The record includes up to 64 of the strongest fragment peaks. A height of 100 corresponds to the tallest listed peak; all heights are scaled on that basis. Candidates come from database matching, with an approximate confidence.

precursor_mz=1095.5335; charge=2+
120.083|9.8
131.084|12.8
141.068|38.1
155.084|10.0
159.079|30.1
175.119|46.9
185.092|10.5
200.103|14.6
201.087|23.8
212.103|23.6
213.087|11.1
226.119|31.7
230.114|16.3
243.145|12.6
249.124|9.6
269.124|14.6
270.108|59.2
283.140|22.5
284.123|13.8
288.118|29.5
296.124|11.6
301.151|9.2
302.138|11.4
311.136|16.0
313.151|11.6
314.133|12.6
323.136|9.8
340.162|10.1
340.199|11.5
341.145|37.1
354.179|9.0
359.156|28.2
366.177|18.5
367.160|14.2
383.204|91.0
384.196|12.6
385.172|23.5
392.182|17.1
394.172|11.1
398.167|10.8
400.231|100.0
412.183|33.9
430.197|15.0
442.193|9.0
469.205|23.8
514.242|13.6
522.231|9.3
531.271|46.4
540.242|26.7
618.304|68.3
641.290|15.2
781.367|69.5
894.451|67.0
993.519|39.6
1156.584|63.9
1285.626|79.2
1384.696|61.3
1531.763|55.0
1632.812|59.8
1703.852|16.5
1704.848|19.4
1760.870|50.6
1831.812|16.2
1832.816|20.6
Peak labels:
imm F: 120.083
a2: 131.084
b2-18: 141.068
b2: 159.079
y1: 175.119
internal AAG: 200.103
internal EA: 201.087
internal GAT-18: 212.103
internal PQ: 226.119
internal GAT: 230.114
internal TF: 249.124
b3-18: 270.108
b3: 288.118
internal AGAT: 301.151
b4-18: 341.145
b4: 359.156
y3-17: 383.204
internal VEY: 392.182
y3: 400.231
b5-18: 412.183
b5: 430.197
b6-18: 469.205
y4-17: 514.242
y4: 531.271
b7-18: 540.242
y5: 618.304
b8-18: 641.290
y6: 781.367
y7: 894.451
y8: 993.519
y9: 1156.584
y10: 1285.626
y11: 1384.696
y12: 1531.763
y13: 1632.812
y14: 1703.852
y14 iso1: 1704.848
y15: 1760.870
Putative IDs:
1) GTEAAGATFVEYVLYSMPQR | 99%
Modified residues: none
Molecular formula: C98H148N24O31S
Mass error: +2.8 ppm
Explained intensity: 81%
Cleavages seen: 17 of 19
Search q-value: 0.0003
Measured neutral mass: 2189.052 Da
Order not shown by the fragments: G1-T2, P18-Q19

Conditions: Proteolytic enzyme: trypsin. The instrument was Q Exactive, and the fragmentation method was HCD.